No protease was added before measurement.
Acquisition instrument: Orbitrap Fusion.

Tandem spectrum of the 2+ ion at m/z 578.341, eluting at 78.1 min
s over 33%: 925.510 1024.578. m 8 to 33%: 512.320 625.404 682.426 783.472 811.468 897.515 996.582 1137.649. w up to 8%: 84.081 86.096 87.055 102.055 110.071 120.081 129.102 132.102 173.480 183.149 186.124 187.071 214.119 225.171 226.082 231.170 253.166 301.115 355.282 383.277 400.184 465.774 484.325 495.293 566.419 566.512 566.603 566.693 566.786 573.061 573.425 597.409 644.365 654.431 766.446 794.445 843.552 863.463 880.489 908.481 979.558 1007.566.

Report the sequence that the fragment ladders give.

Precursor at m/z 578.341 and 2+, hence neutral mass 1154.667 Da.

y ions, from the C-terminus, starting at water plus a proton (19.018):
y1 132.102: +113.084 = L/I
y2 231.170: +99.068 = V
y ion 644.365: +413.195 = a gap of unknown composition
Whole peptide (MH+) minus the last y ion: 511.31 = a gap of unknown composition

b ions in order from the N-terminus, measured from a proton (1.007):
b ion 383.277: +382.270 = a gap of unknown composition
b ion 512.320: +129.043 = E
b ion 625.404: +113.084 = L/I
b ion 682.426: +57.022 = G
b ion 811.468: +129.042 = E
b ion 925.510: +114.042 = N
b ion 1024.578: +99.068 = V
Step from the last b ion to MH+ less water: 113.09 = L/I

What the steps support is [382.270 Da]ELGENVL; they leave the rest open. Mass does not tell L from I, so L stands for either.

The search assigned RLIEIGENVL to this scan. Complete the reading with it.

RLI accounts for the 382.270 gap (calc. 382.269).
Calculated mass 1154.666 Da; observed 1154.667 Da.

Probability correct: 0.99
Assignments: 86.096 imm(L/I), 87.055 imm(N), 102.055 imm(E), 132.102 y1, 186.124 int(NV-CO), 187.071 int(GE), 214.119 int(NV), 231.170 y2, 253.166 b2-NH3, 301.115 int(GEN), 355.282 a3, 383.277 b3, 400.184 int(GENV), 484.325 a4, 495.293 b4-NH3, 512.320 b4, 597.409 a5, 625.404 b5, 644.365 y6, 654.431 a6, 682.426 b6, 783.472 a7, 794.445 b7-NH3, 811.468 b7, 897.515 a8, 908.481 b8-NH3, 925.510 b8, 996.582 a9, 1024.578 b9